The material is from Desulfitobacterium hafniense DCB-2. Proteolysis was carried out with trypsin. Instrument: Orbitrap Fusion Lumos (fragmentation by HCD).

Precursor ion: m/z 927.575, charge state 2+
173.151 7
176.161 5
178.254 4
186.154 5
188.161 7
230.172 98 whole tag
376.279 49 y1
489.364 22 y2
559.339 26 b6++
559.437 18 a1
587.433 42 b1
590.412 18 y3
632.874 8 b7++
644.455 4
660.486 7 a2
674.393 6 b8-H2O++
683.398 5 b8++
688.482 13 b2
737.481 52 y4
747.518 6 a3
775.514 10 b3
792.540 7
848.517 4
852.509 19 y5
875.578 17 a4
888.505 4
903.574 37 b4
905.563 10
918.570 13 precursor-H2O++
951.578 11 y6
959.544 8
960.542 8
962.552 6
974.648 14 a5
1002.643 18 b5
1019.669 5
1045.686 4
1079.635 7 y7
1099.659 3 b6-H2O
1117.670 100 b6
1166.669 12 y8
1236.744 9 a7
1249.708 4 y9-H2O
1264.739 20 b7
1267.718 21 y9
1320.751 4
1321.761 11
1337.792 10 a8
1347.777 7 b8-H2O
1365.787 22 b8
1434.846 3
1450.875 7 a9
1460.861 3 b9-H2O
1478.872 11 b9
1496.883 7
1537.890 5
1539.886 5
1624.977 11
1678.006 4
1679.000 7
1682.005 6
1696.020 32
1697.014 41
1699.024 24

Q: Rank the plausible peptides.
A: (tmt)-K(tmt)TSQVDFTLK(tmt)
Estimated probability: 99%

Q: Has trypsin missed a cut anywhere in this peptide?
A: 1, located after K1.

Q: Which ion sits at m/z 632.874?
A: m/z: 632.874 | Ion: b7++ | Description: the first 7 residues (KTSQVDF), charge 2+

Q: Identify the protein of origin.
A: Putative cell wall binding repeat 2-containing protein (Dhaf_4483, B8FWI6), residues 612 to 621.

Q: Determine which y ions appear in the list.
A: y1, y2, y3, y4, y5, y6, y7, y8 and y9.